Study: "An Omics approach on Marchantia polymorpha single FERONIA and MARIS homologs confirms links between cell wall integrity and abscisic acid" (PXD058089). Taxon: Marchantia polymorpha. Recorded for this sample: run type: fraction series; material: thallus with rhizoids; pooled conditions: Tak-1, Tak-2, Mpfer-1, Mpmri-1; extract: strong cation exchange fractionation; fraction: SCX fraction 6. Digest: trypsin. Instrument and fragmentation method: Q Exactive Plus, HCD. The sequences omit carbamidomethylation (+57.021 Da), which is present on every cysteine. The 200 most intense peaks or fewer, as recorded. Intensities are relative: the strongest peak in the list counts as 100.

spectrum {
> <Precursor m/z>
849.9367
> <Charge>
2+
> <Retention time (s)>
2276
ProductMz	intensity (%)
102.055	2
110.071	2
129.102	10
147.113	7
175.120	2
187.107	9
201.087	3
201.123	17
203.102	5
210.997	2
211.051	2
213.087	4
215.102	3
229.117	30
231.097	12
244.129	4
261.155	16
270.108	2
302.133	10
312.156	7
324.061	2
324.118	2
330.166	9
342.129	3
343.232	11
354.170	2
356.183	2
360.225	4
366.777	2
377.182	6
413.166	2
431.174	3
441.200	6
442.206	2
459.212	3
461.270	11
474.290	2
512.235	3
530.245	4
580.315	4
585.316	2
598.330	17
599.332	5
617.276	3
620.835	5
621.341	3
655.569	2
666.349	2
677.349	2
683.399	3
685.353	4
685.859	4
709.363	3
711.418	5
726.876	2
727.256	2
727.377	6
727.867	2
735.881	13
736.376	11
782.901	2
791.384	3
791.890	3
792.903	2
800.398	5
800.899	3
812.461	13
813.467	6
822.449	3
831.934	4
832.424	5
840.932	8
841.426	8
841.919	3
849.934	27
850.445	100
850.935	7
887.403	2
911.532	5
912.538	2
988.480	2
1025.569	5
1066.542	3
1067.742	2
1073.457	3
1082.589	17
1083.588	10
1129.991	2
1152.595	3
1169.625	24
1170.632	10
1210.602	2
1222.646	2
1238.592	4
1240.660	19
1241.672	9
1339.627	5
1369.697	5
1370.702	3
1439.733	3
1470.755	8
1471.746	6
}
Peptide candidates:
* VETEASGNVTLHTVNK | 99%
PTMs: none; Mass error: +0.2 ppm; Matched intensity: 66%; Bonds covered: 15 of 15; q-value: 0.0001; Neutral mass: 1697.859 Da
Assigned peaks:
| m/z | ion |
|---|---|
| 102.055 | imm E |
| 110.071 | imm H |
| 129.102 | y1-H2O+ |
| 147.113 | y1+ |
| 201.087 | internal EA |
| 201.123 | a2+ |
| 203.102 | internal ET-CO |
| 213.087 | internal ET-H2O |
| 229.117 | b2+ |
| 231.097 | internal ET |
| 244.129 | y2-NH3+ |
| 261.155 | y2+ |
| 302.133 | internal TEA |
| 312.156 | b3-H2O+ |
| 330.166 | b3+ |
| 360.225 | y3+ |
| 431.174 | internal ETEA |
| 441.200 | b4-H2O+ |
| 442.206 | b4-H2O+ isotope |
| 459.212 | b4+ |
| 461.270 | y4+ |
| 512.235 | b5-H2O+ |
| 530.245 | b5+ |
| 580.315 | y5-H2O+ |
| 585.316 | y11++ |
| 598.330 | y5+ |
| 599.332 | y5+ isotope |
| 617.276 | b6+ |
| 620.835 | y12++ |
| 621.341 | y12++ isotope |
| 685.353 | y13++ |
| 685.859 | y13++ isotope |
| 711.418 | y6+ |
| 726.876 | y14-H2O++ |
| 735.881 | y14++ |
| 791.890 | y15-NH3++ |
| 800.398 | y15++ |
| 800.899 | y15++ isotope |
| 812.461 | y7+ |
| 813.467 | y7+ isotope |
| 840.932 | precursor-H2O++ |
| 841.426 | precursor-H2O++ isotope |
| 849.934 | precursor++ |
| 887.403 | b9+ |
| 911.532 | y8+ |
| 912.538 | y8+ isotope |
| 1025.569 | y9+ |
| 1082.589 | y10+ |
| 1083.588 | y10+ isotope |
| 1152.595 | y11-NH3+ |
| 1169.625 | y11+ |
| 1170.632 | y11+ isotope |
| 1210.602 | a12+ |
| 1222.646 | y12-H2O+ |
| 1238.592 | b12+ |
| 1240.660 | y12+ |
| 1241.672 | y12+ isotope |
| 1369.697 | y13+ |
| 1370.702 | y13+ isotope |
| 1470.755 | y14+ |
| 1471.746 | y14+ isotope |